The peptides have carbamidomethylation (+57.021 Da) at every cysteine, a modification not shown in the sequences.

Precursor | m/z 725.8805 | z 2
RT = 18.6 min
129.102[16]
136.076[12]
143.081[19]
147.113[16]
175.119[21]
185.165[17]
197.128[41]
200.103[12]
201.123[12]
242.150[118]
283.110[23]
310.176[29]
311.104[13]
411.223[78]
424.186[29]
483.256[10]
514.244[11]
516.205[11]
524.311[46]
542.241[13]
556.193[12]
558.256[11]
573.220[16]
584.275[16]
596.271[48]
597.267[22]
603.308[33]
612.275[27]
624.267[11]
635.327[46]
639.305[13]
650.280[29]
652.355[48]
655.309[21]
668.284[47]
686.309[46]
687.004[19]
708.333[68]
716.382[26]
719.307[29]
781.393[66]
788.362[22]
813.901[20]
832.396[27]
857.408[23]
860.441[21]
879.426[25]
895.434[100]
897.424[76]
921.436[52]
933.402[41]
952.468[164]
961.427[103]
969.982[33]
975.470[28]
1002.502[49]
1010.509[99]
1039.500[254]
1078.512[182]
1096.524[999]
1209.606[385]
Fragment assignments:
147.11: y1
310.18: y2
411.22: y3
524.31: y4
952.47: y8
1039.50: y9
1096.52: y10
1209.61: y11
143.08: b2
242.15: b3
129.10: y1-H2O
1078.51: y10-H2O
136.08: immonium Y
Call: AAVLGSGNEQLTYK
How sure: firm, 99%
Also possible: none
PTMs: none
Chemical formula: C63H103N17O22
Mass error: +0.1 ppm
Share of listed intensity explained: 59%
Backbone bonds with an ion: 9 of 13
Protein match: Phosphoribosylformylglycinamidine cyclo-ligase (PPAR00522_LOCUS17058, A0A7S0VJZ2)
Location: 31-44
Observed mass: 1449.746 Da
Residues whose order the peaks leave open: G7-Q10

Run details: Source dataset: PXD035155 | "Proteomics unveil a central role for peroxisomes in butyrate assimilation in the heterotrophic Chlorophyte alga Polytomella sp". Derived from Polytomella sp. SAG 198.80. Conditions of this sample: strain: SAG 198.80; material: cells; medium: HAP medium with acetate (1 gC/L); time: exponential growth phase. Peptides were generated by digestion with trypsin. Acquisition was done on Q Exactive HF.